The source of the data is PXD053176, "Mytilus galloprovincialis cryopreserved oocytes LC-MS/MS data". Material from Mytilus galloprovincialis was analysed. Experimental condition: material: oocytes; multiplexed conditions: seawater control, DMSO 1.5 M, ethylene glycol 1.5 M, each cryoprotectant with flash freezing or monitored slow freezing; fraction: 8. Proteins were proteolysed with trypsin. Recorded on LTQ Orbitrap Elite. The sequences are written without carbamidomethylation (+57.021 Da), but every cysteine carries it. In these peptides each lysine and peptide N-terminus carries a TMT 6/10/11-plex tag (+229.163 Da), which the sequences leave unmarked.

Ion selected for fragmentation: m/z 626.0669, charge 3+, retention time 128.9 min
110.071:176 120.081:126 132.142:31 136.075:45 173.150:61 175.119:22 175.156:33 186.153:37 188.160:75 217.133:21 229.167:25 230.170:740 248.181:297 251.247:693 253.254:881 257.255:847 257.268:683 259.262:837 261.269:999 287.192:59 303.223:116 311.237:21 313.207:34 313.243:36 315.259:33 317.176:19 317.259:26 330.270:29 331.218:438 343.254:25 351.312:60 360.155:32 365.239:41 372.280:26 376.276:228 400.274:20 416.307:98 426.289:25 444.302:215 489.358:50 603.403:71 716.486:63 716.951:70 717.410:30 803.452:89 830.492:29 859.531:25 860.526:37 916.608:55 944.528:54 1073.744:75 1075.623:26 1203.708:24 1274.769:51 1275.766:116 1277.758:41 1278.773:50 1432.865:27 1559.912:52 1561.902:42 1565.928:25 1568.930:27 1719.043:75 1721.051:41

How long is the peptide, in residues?
It contains 10 residues.

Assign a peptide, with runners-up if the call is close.
TIPFDKLNIK (99%)

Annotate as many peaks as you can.
y1	376.28
y2	489.36
y3	603.40
y4	716.49
y5	1073.74
y8 2+	716.95
b1	331.22
b2	444.30
b5	803.45
b2-H2O	426.29
a1	303.22
a2	416.31
Imm-F	120.08
tag ion	230.17